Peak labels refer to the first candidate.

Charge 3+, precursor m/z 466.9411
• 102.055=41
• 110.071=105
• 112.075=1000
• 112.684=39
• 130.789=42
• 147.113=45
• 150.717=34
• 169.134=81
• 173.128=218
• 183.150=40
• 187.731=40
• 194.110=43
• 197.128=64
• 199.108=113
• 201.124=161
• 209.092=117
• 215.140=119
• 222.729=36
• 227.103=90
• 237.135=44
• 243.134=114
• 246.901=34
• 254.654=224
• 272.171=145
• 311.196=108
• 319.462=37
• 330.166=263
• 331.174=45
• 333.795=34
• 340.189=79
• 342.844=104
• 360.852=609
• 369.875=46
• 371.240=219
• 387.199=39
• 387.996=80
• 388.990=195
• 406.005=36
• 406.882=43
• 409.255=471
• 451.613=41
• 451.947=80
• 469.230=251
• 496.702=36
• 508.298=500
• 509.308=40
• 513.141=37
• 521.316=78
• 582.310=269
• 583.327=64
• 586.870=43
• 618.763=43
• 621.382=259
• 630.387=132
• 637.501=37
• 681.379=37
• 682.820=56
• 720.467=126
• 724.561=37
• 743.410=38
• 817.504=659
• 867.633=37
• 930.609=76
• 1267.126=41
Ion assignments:
102.055 → immonium E
110.071 → immonium H
112.075 → a1
169.134 → internal PV-CO
173.128 → internal SL-CO
197.128 → internal PV
199.108 → a2
201.124 → internal SL
209.092 → b2-H2O
215.140 → internal LE-CO
227.103 → b2
237.135 → internal HV
243.134 → internal LE
254.654 → y4^2
272.171 → y2
311.196 → y5^2
330.166 → internal SLE
340.189 → b3
371.240 → y3
409.255 → y7^2
469.230 → b4
508.298 → y4
521.316 → y9-H2O^2
582.310 → b5
586.870 → y10^2
621.382 → y5
630.387 → y11^2
817.504 → y7
Putative IDs:
  [Acetyl]-PSLELPVLHVPR: 0.99
Elemental formula: C65H107N17O17; Calculated mass: 1397.8031 Da; Matched intensity: 71%; Source protein: Apolipoprotein B-100 (APOB, P04114); Location: 3300-3311; Taxon: Homo sapiens

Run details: The biological source of the sample is Homo sapiens. Which fragmentation method? HCD.